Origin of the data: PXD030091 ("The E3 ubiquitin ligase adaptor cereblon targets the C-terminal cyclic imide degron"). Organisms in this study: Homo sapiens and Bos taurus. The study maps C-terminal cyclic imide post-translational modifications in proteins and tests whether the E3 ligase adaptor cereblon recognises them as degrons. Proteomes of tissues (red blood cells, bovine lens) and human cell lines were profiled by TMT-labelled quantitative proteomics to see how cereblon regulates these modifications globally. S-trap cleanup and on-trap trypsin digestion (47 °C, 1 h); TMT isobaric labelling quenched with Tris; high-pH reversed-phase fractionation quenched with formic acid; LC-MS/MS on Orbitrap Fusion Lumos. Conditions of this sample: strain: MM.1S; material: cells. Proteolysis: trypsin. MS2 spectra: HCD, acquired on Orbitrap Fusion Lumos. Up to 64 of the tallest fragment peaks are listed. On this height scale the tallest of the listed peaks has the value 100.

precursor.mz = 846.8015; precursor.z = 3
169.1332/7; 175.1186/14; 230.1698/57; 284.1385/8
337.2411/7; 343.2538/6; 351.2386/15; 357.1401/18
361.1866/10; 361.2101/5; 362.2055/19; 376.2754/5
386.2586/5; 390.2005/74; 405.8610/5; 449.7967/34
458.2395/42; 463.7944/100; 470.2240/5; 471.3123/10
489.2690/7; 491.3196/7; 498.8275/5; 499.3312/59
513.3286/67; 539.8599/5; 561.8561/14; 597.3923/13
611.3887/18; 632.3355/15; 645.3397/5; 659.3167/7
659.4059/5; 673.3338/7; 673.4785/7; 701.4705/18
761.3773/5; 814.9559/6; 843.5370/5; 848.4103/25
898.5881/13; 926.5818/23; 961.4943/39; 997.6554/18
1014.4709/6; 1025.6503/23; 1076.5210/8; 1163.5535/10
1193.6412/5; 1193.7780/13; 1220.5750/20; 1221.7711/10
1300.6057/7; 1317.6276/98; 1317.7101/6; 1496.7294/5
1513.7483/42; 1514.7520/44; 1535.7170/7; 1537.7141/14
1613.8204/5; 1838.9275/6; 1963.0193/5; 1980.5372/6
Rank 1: [+229.1629]-NK[+229.1629]PQVPVPGSDISETQVER - high
Elemental formula: C104[13C]8H186N28[15N]2O36
Matched intensity: 64%
Source protein: PIN2/TERF1-interacting telomerase inhibitor 1 (PINX1, Q96BK5)
Observed mass: 2537.383 Da
Annotated peaks: [(175.1186, "y1"), (632.3355, "y5"), (761.3773, "y6"), (848.4103, "y7"), (961.4943, "y8"), (1076.5210, "y9"), (1163.5535, "y10"), (1220.5750, "y11"), (1317.6276, "y12"), (659.3167, "y12++"), (1513.7483, "y14"), (701.4705, "b2"), (351.2386, "b2++"), (926.5818, "b4"), (463.7944, "b4++"), (1025.6503, "b5"), (513.3286, "b5++"), (561.8561, "b6++"), (1221.7711, "b7"), (611.3887, "b7++"), (1300.6057, "y12-NH3"), (1496.7294, "y14-NH3"), (673.4785, "a2"), (898.5881, "a4"), (997.6554, "a5"), (1193.7780, "a7"), (357.1401, "internal PGSD"), (470.2240, "internal PGSDI"), (230.1698, "whole tag"), (1514.7520, "y14 M+1")]